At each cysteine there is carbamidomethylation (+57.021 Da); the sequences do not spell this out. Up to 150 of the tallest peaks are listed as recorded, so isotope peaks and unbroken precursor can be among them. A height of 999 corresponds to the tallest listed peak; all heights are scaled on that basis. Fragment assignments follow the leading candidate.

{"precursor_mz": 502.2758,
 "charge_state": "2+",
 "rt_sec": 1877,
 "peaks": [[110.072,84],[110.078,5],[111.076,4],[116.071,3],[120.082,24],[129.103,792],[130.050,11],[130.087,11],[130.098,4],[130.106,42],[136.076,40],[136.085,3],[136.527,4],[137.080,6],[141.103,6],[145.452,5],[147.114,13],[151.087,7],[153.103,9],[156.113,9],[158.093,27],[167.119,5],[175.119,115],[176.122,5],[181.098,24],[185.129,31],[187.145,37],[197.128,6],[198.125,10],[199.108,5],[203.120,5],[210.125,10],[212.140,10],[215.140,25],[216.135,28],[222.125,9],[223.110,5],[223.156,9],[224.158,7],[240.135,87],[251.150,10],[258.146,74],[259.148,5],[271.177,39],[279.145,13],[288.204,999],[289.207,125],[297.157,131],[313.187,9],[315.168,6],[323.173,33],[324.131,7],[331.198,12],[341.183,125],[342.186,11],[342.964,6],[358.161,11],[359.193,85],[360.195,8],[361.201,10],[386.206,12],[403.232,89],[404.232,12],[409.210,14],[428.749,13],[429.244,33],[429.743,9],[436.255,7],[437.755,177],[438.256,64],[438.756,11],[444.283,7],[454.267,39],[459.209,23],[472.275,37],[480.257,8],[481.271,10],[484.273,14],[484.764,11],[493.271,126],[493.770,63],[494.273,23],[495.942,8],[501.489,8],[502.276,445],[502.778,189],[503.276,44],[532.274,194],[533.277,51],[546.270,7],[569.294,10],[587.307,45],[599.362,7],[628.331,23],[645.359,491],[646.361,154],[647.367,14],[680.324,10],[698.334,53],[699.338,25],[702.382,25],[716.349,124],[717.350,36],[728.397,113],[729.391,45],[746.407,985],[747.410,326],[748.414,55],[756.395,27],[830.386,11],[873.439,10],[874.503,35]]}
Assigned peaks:
y1 +R: 175.119
y2 +L: 288.204
y3 +N(deam): 403.232
y4 +E: 532.274
y5 +I: 645.359
y6 +T: 746.407
y7 +K: 874.503
y7^2: 437.755
b2 +EK: 258.146
b3 +T: 359.193
b4 +I: 472.275
b6 +EN(deam): 716.349
y1-NH3: 158.093
y2-NH3: 271.177
y3-NH3: 386.206
y5-NH3: 628.331
y6-H2O: 728.397
y7-H2O^2: 428.749
y7-NH3^2: 429.244
b2-H2O: 240.135
b3-H2O: 341.183
b4-H2O: 454.267
b6-H2O: 698.334
a3: 331.198
a4: 444.283
precursor-H2O^2: 493.271
precursor^2: 502.276
TI-CO internal: 187.145
TI-H2O internal: 197.128
TI internal: 215.140
IEN(deam) internal: 358.161
TIEN(deam) internal: 459.209
y1 M+1: 176.122
b2 M+1: 259.148
y2 M+1: 289.207
b3-H2O M+1: 342.186
b3 M+1: 360.195
y3 M+1: 404.232
y7-NH3^2 M+1: 429.743
y7^2 M+1: 438.256
y7^2 M+2: 438.756
precursor-H2O^2 M+1: 493.770
precursor-H2O^2 M+2: 494.273
precursor^2 M+1: 502.778
precursor^2 M+2: 503.276
y4 M+1: 533.277
y5 M+1: 646.361
y5 M+2: 647.367
b6-H2O M+1: 699.338
b6 M+1: 717.350
y6 M+1: 747.410
y6 M+2: 748.414
Possible peptides:
- EKTIEN(deam)LR | 99%
Modifications: deamidation on N6; Precursor mass error: +2.5 ppm; Share of listed intensity explained: 77%; Bonds covered: 7 of 7; Residues whose order the peaks leave open: none

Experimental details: The sample originates from Homo sapiens. Fragmentation technique: HCD.